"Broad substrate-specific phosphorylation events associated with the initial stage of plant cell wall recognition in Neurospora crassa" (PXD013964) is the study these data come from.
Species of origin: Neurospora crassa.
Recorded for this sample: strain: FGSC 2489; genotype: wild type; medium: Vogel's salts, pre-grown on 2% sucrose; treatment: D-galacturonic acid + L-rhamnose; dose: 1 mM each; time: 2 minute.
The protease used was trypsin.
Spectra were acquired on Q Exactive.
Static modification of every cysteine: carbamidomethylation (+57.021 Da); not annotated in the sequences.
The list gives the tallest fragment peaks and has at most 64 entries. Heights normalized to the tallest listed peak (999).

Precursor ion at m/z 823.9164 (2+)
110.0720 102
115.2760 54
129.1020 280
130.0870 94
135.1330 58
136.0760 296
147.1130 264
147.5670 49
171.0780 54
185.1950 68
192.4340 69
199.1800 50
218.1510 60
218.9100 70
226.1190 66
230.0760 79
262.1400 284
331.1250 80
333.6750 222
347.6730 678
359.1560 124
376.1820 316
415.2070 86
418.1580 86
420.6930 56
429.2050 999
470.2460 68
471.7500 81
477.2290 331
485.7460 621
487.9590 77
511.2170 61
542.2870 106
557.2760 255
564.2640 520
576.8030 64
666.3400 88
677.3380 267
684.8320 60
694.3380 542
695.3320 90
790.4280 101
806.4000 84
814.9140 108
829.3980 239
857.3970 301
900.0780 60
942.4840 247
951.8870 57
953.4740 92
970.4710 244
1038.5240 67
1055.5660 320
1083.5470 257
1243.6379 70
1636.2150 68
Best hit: RQNASHYLLSTNDK
Estimated confidence: 99%
Error: +0.6 ppm
Bonds covered: 10 of 13
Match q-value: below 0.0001
Protein: Protein phosphatase PP2A regulatory subunit B (rgb-1, V5IPN6)
Protein positions: 100-113
Protein's organism: Neurospora crassa
Observed mass: 1645.818 Da
Residues the ladder does not order: R1-A4
Peak identities:
110.0720 102 imm(H)
115.2760 54 n/a
129.1020 280 y1-H2O
130.0870 94 y1-NH3
135.1330 58 n/a
136.0760 296 imm(Y)
147.1130 264 y1
147.5670 49 n/a
171.0780 54 n/a
185.1950 68 n/a
192.4340 69 n/a
199.1800 50 n/a
218.1510 60 n/a
218.9100 70 n/a
226.1190 66 n/a
230.0760 79 internal ND
262.1400 284 y2
331.1250 80 internal TND
333.6750 222 n/a
347.6730 678 n/a
359.1560 124 y3-NH3
376.1820 316 y3
415.2070 86 n/a
418.1580 86 internal STND
420.6930 56 b7-NH3²⁺
429.2050 999 b7²⁺
470.2460 68 b4
471.7500 81 n/a
477.2290 331 y4
485.7460 621 b8²⁺
487.9590 77 n/a
511.2170 61 n/a
542.2870 106 b9²⁺
557.2760 255 b5
564.2640 520 y5
576.8030 64 b10-H2O²⁺
666.3400 88 a6
677.3380 267 y6
684.8320 60 b12-NH3²⁺
694.3380 542 b6
695.3320 90 n/a
790.4280 101 y7
806.4000 84 n/a
814.9140 108 p-H2O²⁺
829.3980 239 n/a
857.3970 301 b7
900.0780 60 n/a
942.4840 247 a8
951.8870 57 n/a
953.4740 92 b8-NH3
970.4710 244 b8
1038.5240 67 n/a
1055.5660 320 n/a
1083.5470 257 n/a
1243.6379 70 n/a
1636.2150 68 n/a